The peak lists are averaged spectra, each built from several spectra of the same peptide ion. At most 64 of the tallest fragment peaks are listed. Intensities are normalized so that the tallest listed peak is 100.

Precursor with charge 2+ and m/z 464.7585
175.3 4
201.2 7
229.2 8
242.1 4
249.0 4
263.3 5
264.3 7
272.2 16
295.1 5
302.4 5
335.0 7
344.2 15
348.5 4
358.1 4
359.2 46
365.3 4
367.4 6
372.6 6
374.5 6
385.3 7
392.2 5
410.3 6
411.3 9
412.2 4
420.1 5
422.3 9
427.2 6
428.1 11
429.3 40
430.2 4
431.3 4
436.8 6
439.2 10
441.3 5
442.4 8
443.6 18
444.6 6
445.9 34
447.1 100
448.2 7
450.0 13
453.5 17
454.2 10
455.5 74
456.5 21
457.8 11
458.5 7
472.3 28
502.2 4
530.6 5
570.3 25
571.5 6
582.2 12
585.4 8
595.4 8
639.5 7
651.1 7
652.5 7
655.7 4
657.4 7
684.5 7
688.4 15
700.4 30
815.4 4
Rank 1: LDDILSPR [0.99]
Modified residues: none; Elemental formula: C40H69N11O14; Calculated mass: 927.5025 Da; Matched intensity: 41%; Cleavages seen: 6 of 7; Protein match: Lysophospholipase NTE1 (nte1, Q9USJ4)
Assignments: a(2) (201.2) | b(2) (229.2) | y(2) (272.2) | b(3) (344.2) | y(3) (359.2) | a(4) (429.3) | b(4)-18 (439.2) | y(4)-18 (454.2) | p-18^2 (455.5) | y(4) (472.3) | b(5) (570.3) | y(5) (585.4) | b(6) (657.4) | y(6) (700.4) | y(7) (815.4)

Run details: Sample from Schizosaccharomyces pombe. The peptide ions were fragmented by CID. Fragments were measured at unit resolution, so match them within 0.5 m/z.